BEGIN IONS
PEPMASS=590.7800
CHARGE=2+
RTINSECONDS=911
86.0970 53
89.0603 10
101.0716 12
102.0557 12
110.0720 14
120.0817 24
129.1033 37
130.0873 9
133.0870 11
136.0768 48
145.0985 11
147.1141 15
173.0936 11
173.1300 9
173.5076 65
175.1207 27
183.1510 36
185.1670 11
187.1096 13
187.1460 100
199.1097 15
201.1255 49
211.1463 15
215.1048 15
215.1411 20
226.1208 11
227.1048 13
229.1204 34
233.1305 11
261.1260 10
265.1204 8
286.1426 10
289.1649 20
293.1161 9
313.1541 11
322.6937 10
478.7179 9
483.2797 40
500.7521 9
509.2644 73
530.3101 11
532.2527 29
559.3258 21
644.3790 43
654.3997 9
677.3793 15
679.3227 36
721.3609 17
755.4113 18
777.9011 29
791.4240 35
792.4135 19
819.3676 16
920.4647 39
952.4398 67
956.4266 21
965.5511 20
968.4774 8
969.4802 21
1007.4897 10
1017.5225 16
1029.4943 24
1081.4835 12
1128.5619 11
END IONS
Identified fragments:
* 86.10 = immonium L/I
* 102.06 = immonium E
* 120.08 = immonium F
* 175.12 = y1
* 201.13 = a2
* 229.12 = b2
* 286.14 = b3
* 532.25 = y5
* 679.32 = y6
* 792.41 = y7
* 952.44 = y9
* 1081.48 = y10
Best candidate: VEGCLFGNGER
How sure: 99%
Also possible: nothing close
Theoretical neutral mass: 1179.5343 Da; Explained intensity: 25%; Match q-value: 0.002; Order not shown by the fragments: G7-E10

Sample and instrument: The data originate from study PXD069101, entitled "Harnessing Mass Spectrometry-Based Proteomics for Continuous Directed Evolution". Species of origin: Saccharomyces cerevisiae. Sample details: method: nano C18 LC, Orbitrap Fusion DDA, label-free. The digesting enzyme was trypsin. Fragmented using HCD.